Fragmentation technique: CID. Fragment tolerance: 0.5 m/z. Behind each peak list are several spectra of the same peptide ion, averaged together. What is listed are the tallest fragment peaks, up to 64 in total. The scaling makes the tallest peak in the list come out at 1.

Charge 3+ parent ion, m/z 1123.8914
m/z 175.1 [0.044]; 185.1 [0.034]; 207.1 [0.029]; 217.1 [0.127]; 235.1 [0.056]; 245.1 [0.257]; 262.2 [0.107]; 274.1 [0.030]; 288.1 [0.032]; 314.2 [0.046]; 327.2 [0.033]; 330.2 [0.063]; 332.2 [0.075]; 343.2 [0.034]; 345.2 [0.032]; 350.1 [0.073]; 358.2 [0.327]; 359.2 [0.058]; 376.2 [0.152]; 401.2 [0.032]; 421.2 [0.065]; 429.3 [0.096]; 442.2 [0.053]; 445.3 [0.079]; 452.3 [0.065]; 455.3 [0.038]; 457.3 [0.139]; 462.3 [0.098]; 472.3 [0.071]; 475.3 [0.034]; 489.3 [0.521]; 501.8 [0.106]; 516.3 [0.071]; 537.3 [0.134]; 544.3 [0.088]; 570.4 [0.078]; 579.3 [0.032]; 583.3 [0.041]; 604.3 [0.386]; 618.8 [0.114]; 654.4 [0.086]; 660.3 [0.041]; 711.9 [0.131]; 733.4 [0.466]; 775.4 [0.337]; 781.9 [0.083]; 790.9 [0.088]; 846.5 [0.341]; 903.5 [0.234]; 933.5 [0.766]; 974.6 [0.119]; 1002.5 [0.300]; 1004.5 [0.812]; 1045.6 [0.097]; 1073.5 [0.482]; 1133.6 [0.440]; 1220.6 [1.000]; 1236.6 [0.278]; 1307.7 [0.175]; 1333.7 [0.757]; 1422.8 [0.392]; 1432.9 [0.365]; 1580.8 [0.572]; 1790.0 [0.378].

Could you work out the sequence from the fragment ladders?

Precursor neutral mass is 3368.652 Da (m/z 1123.8914, charge state 3+).

Stepping through the y ions from the C-terminus, beginning from water plus a proton (19.018):
y1 175.1: +156.1 = R
y2 262.2: +87.1 = S
y3 376.2: +114.0 = N
y4 489.3: +113.1 = L/I
y5 604.3: +115.0 = D
y6 733.4: +129.1 = E
y7 846.5: +113.1 = L/I
y8 933.5: +87.0 = S
y9 1004.5: +71.0 = A
y10 1133.6: +129.1 = E
y11 1220.6: +87.0 = S
y12 1333.7: +113.1 = L/I
y13 1432.9: +99.2 = V
y ion 1790.0: +357.1 = a gap that this step does not resolve
End of the y ladder to MH+: 1579.7 = a gap that this step does not resolve

b series, N-terminal end first, starting from the mass of a proton (1.007):
b ion 462.3: +461.3 = a gap that this step does not resolve
b ion 660.3: +198.0 = possibly P + T, or V + V (order not shown)
b ion 775.4: +115.1 = D
b ion 903.5: +128.1 = K/Q
b ion 1002.5: +99.0 = V
b ion 1073.5: +71.0 = A
b ion 1236.6: +163.1 = Y
b ion 1307.7: +71.1 = A
b ion 1422.8: +115.1 = D
b ion 1580.8: +158.0 = possibly A + S, or G + T (order not shown)

Partial sequence: <461.3><198.0>D(K/Q)VAYAD<158.0><357.1>VLSEASLEDLNSR. Leu and Ile weigh the same, so both are written L.

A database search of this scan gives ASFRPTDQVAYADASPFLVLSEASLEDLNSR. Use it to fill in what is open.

ASFR weighs 461.239, for the gap of 461.3.
PT weighs 198.100, for the gap of 198.0.
AS weighs 158.069, for the gap of 158.0.
PFL weighs 357.205, for the gap of 357.1.
Calculated mass 3368.652 Da; observed 3368.652 Da.

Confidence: confident, 99%
Fragment assignments:
175.1: y1
262.2: y2
376.2: y3
489.3: y4
604.3: y5
733.4: y6
846.5: y7
933.5: y8
1004.5: y9
1133.6: y10
1220.6: y11
1333.7: y12
1432.9: y13
1790.0: y16
974.6: y18^2+
462.3: b4
660.3: b6
775.4: b7
903.5: b8
452.3: b8^2+
1002.5: b9
501.8: b9^2+
1073.5: b10
537.3: b10^2+
1236.6: b11
618.8: b11^2+
1307.7: b12
654.4: b12^2+
1422.8: b13
711.9: b13^2+
1580.8: b15
790.9: b15^2+
358.2: y3-H2O
472.3: y4-NH3
288.1: b3-H2O
445.3: b4-NH3
781.9: b15-H2O^2+
1045.6: a10
245.1: y2-NH3 or y4^2+